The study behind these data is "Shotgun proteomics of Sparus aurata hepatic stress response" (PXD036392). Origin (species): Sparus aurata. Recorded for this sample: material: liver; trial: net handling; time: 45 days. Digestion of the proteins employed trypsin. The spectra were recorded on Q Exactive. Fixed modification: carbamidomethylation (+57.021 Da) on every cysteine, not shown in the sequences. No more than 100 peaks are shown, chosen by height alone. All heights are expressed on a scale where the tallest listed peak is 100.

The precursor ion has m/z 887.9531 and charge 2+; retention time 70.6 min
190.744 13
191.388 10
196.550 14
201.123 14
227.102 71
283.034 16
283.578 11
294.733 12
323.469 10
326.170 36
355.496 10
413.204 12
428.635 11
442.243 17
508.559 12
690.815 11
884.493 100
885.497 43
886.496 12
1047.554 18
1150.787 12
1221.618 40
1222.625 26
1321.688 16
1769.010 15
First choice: VEPEVSSYPGQTVNLR
Reliability: fairly confident
Not ruled out: none close
Calculated monoisotopic mass: 1773.8897 Da | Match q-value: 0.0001 | From protein: Si:ch73-22o12.1 (si:ch73-22o12.1, A0A671YNX1) | Location: 38-53 | Taxon: Sparus aurata | Order not fixed by the main ion series: V1-P3, E4-V5, P9-R16
Peak labels: 201.123: a2, 227.102: internal EP, 326.170: b3, 413.204: internal PEVS, 884.493: y8, 885.497: y8 iso1, 886.496: y8 iso2, 1047.554: y9, 1221.618: y11, 1222.625: y11 iso1